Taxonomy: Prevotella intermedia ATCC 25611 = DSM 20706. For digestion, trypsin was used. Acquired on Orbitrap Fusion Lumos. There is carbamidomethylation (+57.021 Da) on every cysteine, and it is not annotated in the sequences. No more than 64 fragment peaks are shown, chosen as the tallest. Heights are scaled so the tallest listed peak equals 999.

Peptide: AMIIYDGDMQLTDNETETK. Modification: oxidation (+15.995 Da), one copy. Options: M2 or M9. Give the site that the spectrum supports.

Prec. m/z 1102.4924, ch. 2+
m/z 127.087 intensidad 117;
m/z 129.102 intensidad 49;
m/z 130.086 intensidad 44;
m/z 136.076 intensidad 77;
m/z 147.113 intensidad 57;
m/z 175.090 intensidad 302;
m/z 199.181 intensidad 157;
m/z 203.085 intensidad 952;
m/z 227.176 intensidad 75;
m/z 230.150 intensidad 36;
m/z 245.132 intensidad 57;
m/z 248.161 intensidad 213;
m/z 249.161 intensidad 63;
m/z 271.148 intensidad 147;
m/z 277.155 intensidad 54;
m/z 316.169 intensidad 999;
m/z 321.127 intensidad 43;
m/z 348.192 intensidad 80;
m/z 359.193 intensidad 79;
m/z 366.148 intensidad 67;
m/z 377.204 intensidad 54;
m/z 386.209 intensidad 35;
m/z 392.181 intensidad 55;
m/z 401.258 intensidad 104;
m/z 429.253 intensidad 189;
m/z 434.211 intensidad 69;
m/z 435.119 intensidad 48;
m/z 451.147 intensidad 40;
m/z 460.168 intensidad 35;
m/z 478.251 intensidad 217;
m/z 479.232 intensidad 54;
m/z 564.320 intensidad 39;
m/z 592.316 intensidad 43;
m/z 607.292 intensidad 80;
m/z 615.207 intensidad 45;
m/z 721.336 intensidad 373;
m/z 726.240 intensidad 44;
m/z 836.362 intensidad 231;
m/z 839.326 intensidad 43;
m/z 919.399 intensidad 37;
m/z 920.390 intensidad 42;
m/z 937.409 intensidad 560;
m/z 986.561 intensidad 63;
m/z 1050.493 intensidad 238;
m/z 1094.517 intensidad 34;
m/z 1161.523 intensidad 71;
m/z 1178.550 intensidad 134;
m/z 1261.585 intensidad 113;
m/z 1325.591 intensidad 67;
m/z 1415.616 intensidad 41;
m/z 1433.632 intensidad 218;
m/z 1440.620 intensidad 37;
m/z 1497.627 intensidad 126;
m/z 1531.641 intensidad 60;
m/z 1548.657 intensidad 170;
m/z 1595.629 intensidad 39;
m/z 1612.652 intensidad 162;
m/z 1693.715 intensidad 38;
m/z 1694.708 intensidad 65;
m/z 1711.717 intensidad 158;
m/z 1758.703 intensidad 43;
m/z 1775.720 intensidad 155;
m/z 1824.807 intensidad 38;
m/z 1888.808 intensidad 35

b2 at 203.085, b3 at 316.169 and b4 at 429.253 can be explained by M9 but not by M2. With the modification at M9, the peptide reads AMIIYDGDM(+15.99)QLTDNETETK.

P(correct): 0.99
Ions assigned: 147.11 y1; 248.16 y2; 377.20 y3; 478.25 y4; 607.29 y5; 721.34 y6; 836.36 y7; 937.41 y8; 1050.49 y9; 1178.55 y10; 1325.59 y11; 1440.62 y12; 1497.63 y13; 1612.65 y14; 1775.72 y15; 1888.81 y16; 203.09 b2; 316.17 b3; 429.25 b4; 592.32 b5; 129.10 y1-H2O; 130.09 y1-NH3; 230.15 y2-H2O; 359.19 y3-H2O; 919.40 y8-H2O; 920.39 y8-NH3; 1161.52 y10-NH3; 1261.59 y11-CH4SO; 1433.63 y13-CH4SO; 1548.66 y14-CH4SO; 1595.63 y14-NH3; 1711.72 y15-CH4SO; 1758.70 y15-NH3; 1824.81 y16-CH4SO; 175.09 a2; 401.26 a4; 564.32 a5; 199.18 int II-CO; 227.18 int II; 245.13 int MI; 249.16 int IY-CO; 277.16 int IY; 392.18 int IYD; 435.12 int DGDM(+15.99); 451.15 int YDGD; 460.17 int TDNE; 136.08 imm Y